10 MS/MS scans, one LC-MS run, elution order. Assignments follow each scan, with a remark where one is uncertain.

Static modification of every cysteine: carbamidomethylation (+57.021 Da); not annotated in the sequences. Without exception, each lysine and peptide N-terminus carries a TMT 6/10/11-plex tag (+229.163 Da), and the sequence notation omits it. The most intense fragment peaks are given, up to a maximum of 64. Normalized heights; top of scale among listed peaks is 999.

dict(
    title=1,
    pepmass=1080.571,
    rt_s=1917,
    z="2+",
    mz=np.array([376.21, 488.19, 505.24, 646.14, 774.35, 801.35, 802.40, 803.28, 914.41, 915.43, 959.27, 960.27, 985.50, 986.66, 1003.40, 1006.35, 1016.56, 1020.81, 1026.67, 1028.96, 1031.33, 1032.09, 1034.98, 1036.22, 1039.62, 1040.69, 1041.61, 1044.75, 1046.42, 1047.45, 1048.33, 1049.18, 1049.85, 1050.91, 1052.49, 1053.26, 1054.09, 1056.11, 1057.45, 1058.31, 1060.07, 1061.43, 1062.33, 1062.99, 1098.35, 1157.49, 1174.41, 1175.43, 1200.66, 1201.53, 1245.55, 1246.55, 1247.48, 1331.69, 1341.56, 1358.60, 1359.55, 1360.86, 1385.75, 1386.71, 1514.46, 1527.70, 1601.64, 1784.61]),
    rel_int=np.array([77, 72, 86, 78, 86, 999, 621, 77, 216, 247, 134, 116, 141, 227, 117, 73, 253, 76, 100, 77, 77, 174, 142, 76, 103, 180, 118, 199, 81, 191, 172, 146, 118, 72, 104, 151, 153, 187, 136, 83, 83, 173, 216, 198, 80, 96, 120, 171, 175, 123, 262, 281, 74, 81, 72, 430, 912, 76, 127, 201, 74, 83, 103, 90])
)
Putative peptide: EEASQGQSQALPAQEK isolated at M+1 (95%)
Explained peaks: y5 (801.35), y5 iso1 (802.40), b11 (1358.60), b10 (1245.55), y6 (914.41), y9 (1200.66), y7 (985.50), b7 (959.27), y11 (1385.75), y9 iso1 (1201.53), b9 (1174.41), b9-NH3 (1157.49), b5 (774.35), y2 (505.24), b8 (1046.42), b4 (646.14), y1 (376.21), b11-NH3 (1341.56)

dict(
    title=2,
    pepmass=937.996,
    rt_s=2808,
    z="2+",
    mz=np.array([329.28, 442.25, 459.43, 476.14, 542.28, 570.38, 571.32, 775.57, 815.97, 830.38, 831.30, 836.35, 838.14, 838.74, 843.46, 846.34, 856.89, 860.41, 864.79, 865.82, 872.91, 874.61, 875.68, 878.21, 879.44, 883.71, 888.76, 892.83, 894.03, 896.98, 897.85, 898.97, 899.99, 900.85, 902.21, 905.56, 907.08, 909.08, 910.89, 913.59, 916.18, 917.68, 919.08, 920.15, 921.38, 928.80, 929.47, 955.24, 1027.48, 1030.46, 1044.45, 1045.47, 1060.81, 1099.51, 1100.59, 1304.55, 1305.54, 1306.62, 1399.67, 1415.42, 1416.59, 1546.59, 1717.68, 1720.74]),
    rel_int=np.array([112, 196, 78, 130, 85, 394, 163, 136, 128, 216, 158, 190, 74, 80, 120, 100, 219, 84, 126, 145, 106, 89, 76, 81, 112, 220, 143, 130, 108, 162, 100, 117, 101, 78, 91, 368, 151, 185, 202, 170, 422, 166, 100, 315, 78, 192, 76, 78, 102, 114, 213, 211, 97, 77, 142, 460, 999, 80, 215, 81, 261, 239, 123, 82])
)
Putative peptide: VLQPYPATPSDTEAR isolated at M+1 (70%)
Explained peaks: y12 (1304.55), b3 (570.38), b5 (830.38), y10 (1044.45), b2 (442.25), b3 iso1 (571.32), y4 (476.14), b1 (329.28), a3 (542.28), b8 (1099.51), y9-H2O (929.47)

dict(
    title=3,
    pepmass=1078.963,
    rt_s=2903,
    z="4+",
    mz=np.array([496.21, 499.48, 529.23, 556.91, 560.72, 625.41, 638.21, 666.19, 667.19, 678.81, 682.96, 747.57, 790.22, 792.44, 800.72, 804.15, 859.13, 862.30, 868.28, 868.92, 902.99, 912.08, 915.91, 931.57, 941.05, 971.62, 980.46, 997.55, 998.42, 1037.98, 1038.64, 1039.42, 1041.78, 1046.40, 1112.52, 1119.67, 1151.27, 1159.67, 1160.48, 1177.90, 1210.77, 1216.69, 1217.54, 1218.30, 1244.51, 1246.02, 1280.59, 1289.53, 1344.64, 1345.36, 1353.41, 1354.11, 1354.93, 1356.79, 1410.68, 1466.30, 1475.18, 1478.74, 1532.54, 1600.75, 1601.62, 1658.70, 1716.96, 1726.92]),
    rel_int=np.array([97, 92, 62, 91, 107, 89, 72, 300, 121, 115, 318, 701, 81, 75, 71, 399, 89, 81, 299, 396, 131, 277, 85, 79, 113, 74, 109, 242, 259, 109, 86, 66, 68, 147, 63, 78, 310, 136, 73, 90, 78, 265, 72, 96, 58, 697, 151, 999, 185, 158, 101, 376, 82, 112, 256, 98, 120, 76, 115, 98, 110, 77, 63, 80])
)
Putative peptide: ELGHPVEEEDELESGDQDDEDDEDEDDGKEQGHI isolated at M+1 (45%); ELGHPVEEEDELESGDQ[Deamidated]DDEDDEDEDDGKEQGHI (30%)
Explained peaks, assuming the first: b11²⁺ (747.57), b12²⁺ (804.15), b10²⁺ (682.96), b4 (666.19), b13²⁺ (868.28), b14²⁺ (912.08), b16²⁺ (998.42), y7 (997.55), y22-H2O²⁺ (1344.64), y18²⁺ (1159.67), y22³⁺ or b14-H2O²⁺ (902.99), b4 iso1 (667.19), y25²⁺ (1532.54), y10²⁺ (678.81), y10 or b22²⁺ (1356.79), y16²⁺ (1037.98), y15²⁺ or y7-NH3 (980.46), b8²⁺ (560.72), y22²⁺ (1353.41), y12 or b26²⁺ (1600.75), b7²⁺ (496.21), y7²⁺ (499.48), y8²⁺ (556.91), b9²⁺ (625.41), y14²⁺ (915.91), b6 (862.30), b18²⁺ (1119.67), b24²⁺ (1478.74), y12²⁺ (800.72), y8 (1112.52), b3 (529.23)

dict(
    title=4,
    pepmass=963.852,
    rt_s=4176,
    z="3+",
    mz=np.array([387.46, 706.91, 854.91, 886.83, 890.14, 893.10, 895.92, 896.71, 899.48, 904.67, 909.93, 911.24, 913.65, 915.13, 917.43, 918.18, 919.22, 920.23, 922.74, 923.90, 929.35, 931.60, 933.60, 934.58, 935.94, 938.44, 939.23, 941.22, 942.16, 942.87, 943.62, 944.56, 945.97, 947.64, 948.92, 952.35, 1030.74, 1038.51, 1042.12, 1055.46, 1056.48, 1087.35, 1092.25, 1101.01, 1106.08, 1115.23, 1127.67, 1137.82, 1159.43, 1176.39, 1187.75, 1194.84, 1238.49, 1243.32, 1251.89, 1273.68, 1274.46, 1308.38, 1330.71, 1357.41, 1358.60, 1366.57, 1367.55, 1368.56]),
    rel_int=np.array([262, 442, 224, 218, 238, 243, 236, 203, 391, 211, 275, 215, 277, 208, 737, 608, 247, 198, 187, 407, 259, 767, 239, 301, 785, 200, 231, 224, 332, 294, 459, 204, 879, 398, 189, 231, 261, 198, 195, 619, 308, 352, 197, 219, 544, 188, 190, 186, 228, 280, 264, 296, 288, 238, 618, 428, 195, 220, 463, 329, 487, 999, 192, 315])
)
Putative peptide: LATSICETLEEKPEVNNDIVR isolated at M+1 (98%)
Explained peaks: b12²⁺ (917.43), y9 (1055.46), b18²⁺ (1251.89), y10²⁺ (706.91), y20²⁺ (1273.68), y16²⁺ (1087.35), y9 iso1 (1056.48), y14²⁺ (942.87), y19²⁺ (1238.49), y18²⁺ (1187.75), y3 (387.46), b14²⁺ (1030.74), b19²⁺ (1308.38), y9-NH3 (1038.51)

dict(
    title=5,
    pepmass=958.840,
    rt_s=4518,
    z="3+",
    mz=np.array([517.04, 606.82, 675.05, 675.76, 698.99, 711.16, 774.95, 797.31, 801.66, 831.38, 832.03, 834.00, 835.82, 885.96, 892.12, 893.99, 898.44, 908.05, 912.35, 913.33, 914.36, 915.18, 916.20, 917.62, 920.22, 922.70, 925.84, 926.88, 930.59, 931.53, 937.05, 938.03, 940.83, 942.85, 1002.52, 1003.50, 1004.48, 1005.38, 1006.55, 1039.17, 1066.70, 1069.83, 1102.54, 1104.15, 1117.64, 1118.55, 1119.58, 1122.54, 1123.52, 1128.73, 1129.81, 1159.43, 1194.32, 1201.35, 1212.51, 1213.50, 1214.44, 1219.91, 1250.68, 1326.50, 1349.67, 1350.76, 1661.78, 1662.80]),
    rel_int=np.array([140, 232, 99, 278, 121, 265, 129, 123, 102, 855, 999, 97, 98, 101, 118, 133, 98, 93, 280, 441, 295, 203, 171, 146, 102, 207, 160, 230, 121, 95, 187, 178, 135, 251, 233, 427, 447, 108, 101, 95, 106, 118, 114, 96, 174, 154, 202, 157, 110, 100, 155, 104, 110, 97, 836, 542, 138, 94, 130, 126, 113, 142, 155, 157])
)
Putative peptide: FAFINSNVQVAQLPAQDQGVGEGVR isolated at M+1 (85%)
Explained peaks: b13²⁺ (831.38), y12 (1212.51), y12 iso1 (1213.50), y12²⁺ (606.82), y18²⁺ (925.84), b13 iso1 (1662.80), b8 (1122.54), b13 (1661.78), b19²⁺ (1129.81), y5 (517.04), b9 (1250.68), b12²⁺ (774.95), b10 (1349.67), b8 iso1 (1123.52), y9-H2O (898.44)

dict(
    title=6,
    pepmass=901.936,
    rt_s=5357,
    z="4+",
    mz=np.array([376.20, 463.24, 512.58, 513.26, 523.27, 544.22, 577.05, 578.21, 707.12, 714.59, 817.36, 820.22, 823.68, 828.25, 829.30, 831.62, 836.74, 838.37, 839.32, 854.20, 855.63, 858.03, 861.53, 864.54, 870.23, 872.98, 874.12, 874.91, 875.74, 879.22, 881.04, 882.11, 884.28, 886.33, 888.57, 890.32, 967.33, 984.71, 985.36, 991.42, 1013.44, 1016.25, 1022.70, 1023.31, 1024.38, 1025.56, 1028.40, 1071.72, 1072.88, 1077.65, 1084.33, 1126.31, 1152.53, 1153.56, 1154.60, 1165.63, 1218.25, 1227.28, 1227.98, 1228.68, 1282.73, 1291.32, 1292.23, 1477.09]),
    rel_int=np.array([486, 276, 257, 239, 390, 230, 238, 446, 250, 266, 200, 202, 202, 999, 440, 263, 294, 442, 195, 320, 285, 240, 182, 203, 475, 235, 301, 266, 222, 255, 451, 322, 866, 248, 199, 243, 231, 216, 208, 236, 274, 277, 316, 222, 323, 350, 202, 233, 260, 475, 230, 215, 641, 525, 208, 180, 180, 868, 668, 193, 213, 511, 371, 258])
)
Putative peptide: ELLENPVQPINDM[Oxidation]SYFGCLDSVMEN[Deamidated]SK (60%); ELLENPVQP[Oxidation]INDMSYFGCLDSVMEN[Deamidated]SK (15%); ELLENPVQPINDMSYFGCLDSVM[Oxidation]EN[Deamidated]SK (5%)
Explained peaks, assuming the first: b5 (828.25), y19²⁺ (1227.28), b8 (1152.53), b8 iso1 (1153.56), b20²⁺ or y20²⁺ (1291.32), y1 (376.20), b13²⁺ (870.23), y3 (578.21), y5 (838.37), b5 iso1 (829.30), y7 (1024.38), y2 (463.24), y4 or y10²⁺ (707.12), y13²⁺ (890.32), y5-H2O (820.22), y5 iso1 (839.32)

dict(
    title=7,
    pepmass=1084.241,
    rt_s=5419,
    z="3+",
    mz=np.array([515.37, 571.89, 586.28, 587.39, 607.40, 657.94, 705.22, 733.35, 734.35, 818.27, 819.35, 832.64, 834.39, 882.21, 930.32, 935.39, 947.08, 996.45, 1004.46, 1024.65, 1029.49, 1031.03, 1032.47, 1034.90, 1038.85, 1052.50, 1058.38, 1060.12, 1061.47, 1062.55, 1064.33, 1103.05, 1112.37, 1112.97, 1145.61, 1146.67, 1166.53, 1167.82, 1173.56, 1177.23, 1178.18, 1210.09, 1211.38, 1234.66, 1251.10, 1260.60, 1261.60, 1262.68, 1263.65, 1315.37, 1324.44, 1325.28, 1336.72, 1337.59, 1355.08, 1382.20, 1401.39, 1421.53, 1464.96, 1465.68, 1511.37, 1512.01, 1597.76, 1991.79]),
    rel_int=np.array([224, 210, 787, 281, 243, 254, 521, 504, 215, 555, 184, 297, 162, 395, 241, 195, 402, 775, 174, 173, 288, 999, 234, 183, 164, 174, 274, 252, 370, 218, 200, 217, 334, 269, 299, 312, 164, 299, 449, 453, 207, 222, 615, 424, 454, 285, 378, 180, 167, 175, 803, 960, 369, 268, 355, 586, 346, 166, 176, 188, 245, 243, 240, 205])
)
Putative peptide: IVYN[Deamidated]NADGTEINEVEVDPITTFPLK (35%); IVYNN[Deamidated]ADGTEINEVEVDPITTFPLK (35%); IVYNNADGTEIN[Deamidated]EVEVDPITTFPLK (15%)
Explained peaks, assuming the first: y3 (586.28), b16²⁺ (996.45), y4 (733.35), y19²⁺ (1173.56), b14²⁺ (882.21), y8 (1145.61), b13²⁺ (832.64), y9 (1260.60), y3 iso1 (587.39), y4 iso1 (734.35), y6 (935.39), y5 or b5 (834.39)

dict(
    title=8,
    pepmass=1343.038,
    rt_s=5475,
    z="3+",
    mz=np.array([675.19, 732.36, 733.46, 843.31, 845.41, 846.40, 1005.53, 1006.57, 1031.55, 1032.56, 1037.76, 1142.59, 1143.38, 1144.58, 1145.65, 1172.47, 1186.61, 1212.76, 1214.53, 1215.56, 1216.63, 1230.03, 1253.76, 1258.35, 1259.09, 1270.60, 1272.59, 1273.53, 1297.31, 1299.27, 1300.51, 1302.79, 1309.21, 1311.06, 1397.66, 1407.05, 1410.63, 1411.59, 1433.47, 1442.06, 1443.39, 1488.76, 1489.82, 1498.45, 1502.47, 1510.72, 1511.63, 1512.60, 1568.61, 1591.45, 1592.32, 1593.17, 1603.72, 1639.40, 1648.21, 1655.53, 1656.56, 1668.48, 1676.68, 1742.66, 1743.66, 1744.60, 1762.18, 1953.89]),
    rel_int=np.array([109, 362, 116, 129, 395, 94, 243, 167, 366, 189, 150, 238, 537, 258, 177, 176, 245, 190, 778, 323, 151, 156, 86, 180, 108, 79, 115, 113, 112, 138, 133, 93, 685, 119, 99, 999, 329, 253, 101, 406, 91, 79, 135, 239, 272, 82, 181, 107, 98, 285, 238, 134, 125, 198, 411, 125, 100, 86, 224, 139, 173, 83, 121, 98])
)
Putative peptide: EGSLQVGNEAPVTGSSPLGATQLDTDGALWLGGLEK isolated at M+1 (40%); EGSLQVGNEAPVTGSSPLGATQ[Deamidated]LDTDGALWLGGLEK (40%)
Explained peaks, assuming the first: y26²⁺ (1407.05), b10 (1214.53), b9 (1143.38), b31²⁺ (1648.21), y27²⁺ or b28²⁺ (1442.06), y6 (845.41), y7 (1031.55), y5 (732.36), b12 (1410.63), b30²⁺ (1591.45), y8 (1144.58), b12 iso1 (1411.59), y21²⁺ or a10 (1186.61), b19²⁺ (1005.53), y20²⁺ (1142.59), y7 iso1 (1032.56), b13 (1511.63), y23²⁺ (1258.35), y8 iso1 (1145.65), b16 iso1 (1743.66), y22²⁺ (1230.03), y18²⁺ (1037.76), b16 (1742.66), b6 (843.31), y13 (1603.72), y33²⁺ (1762.18), b25-H2O²⁺ (1311.06), y5 iso1 (733.46), y10 (1272.59), y10 iso1 (1273.53), y4 (675.19), b13 iso1 (1512.60), b14 (1568.61), y6 iso1 (846.40), y12 (1488.76)

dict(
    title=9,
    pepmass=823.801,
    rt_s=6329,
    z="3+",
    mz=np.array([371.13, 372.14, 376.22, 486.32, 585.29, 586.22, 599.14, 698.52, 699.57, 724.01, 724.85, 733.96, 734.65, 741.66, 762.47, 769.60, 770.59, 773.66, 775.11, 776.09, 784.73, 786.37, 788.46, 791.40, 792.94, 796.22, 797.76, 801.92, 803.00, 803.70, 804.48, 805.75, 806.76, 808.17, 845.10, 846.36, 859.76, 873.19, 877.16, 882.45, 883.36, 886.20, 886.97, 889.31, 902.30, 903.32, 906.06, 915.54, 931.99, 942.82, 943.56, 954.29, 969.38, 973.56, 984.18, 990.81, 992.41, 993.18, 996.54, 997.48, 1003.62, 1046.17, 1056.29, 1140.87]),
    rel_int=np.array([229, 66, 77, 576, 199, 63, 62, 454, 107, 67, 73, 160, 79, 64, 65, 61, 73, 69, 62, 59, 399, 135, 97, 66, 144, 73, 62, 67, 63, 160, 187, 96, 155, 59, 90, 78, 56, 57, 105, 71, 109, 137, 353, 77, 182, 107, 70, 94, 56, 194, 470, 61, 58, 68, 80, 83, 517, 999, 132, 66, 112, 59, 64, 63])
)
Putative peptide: PSTAALLLEAQAATGFLVDPVR (99%)
Explained peaks: y4 (486.32), b18²⁺ (992.41), b12²⁺ or y6 (698.52), b14²⁺ (784.73), b16²⁺ (886.97), y3 (371.13), y5 (585.29), y18²⁺ or b17²⁺ (942.82), y8 (902.30), b13²⁺ (733.96), b8 (996.54), y9 (1003.62), b7 (883.36), y8 iso1 (903.32), b6 (770.59), b8 iso1 (997.48), y3 iso1 (372.14)

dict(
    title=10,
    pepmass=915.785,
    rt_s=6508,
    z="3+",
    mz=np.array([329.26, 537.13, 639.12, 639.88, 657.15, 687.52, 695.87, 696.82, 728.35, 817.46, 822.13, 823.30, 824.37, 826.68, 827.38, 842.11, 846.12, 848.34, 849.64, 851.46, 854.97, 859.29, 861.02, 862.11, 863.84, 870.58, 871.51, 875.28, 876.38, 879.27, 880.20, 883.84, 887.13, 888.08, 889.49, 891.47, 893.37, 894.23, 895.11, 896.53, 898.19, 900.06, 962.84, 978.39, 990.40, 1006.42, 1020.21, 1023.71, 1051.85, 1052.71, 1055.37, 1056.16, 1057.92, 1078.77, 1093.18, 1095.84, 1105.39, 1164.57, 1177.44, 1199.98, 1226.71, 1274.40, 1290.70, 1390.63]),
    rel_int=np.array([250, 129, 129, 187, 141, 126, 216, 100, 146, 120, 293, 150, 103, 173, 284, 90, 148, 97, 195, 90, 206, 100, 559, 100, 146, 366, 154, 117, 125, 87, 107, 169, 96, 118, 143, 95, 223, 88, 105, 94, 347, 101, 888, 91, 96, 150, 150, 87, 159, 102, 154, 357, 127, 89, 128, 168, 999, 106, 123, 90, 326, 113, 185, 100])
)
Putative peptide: VPSSSYGAGELLDFSLADAVNQEF (90%)
Explained peaks: b20²⁺ (1105.39), b17²⁺ (962.84), b15²⁺ (870.58), y7 (822.13), b1 (329.26), y8 (893.37), b12²⁺ (695.87), b23²⁺ (1290.70), b19²⁺ (1055.37), y9 (1006.42), b18²⁺ (1020.21), y7 iso1 (823.30), b7-H2O (889.49), y4 (537.13), y8-NH3 (876.38), b10 (1164.57), b12 (1390.63), b8 (978.39), y8 iso1 (894.23)

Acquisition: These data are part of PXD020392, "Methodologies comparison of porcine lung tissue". Sample species: Sus scrofa domesticus. The study compares lung proteomes of control pigs and pigs that breathed hydrogen sulfide, using this as a test case for MS2, SPS-MS3 and real-time-search MS3 acquisition of TMT-labelled peptides. All conditions are pooled in one TMT 11-plex, so each run holds a mix of control and H2S samples and differs only in acquisition method. Lung proteins extracted by boiling in SDS/NP-40 lysis buffer, BCA and in-gel quantitation, TMT 11-plex labelling, peptide fractionation, Orbitrap LC-MS with MS2, SPS-MS3 or RTS-MS3 acquisition. The sample: material: lung tissue; tmt mix: control and hydrogen sulfide inhalation lung samples; fraction: fraction 4. The digestion used trypsin. Setup: Orbitrap Fusion Lumos, CID. Fragment tolerance: 0.5 m/z.